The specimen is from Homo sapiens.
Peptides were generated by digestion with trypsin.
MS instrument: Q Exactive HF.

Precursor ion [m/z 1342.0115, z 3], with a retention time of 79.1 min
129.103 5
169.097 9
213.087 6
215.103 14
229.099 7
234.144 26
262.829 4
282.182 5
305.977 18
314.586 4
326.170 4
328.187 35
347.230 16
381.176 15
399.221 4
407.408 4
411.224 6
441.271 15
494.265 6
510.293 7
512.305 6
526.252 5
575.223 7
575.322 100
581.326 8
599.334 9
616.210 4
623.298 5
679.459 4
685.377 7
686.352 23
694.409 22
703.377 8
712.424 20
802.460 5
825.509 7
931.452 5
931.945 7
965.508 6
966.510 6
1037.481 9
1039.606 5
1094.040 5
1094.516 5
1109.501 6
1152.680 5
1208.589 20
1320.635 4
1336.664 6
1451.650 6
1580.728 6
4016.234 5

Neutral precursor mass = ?
4023.013 Da, obtained as 3 × (m/z − 1.00728).

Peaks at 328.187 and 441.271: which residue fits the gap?
The distance between the peaks is 113.084, which fits the residue mass of leucine or isoleucine (L/I), 113.084.

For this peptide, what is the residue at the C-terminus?
Lysine (K).

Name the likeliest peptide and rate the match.
DVLIASLLDVLNNEEAQLPDPAIEDQGGEYVQPMLSK
Confidence in the match: 99%
Could also be: none in contention

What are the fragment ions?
{"y(1)-H2O": 129.103, "internal PA": 169.097, "internal PD": 213.087, "b(2)": 215.103, "internal PM": 229.099, "y(2)": 234.144, "internal PAI": 282.182, "internal LPD": 326.170, "b(3)": 328.187, "y(3)": 347.230, "internal PDPA": 381.176, "internal PAIE": 411.224, "b(4)": 441.271, "b(5)": 512.305, "internal PAIED": 526.252, "y(5)": 575.322, "b(6)-H2O": 581.326, "b(6)": 599.334, "y(6)-H2O": 685.377, "y(6)-NH3": 686.352, "b(7)-H2O": 694.409, "y(6)": 703.377, "b(7)": 712.424, "y(7)": 802.460, "b(8)": 825.509, "y(17)++": 931.452, "y(8)": 965.508, "y(8) isotope": 966.510, "y(19)++": 1037.481, "b(10)": 1039.606, "y(20)++": 1094.040, "b(11)": 1152.680, "y(11)": 1208.589, "y(12)": 1336.664, "y(14)": 1580.728}

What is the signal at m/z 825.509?
m/z 825.509: b(8), the first 8 residues (DVLIASLL), charge 1+.

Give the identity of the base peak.
That's y(5) at m/z 575.322, in other words the last 5 residues (PMLSK), charge 1+.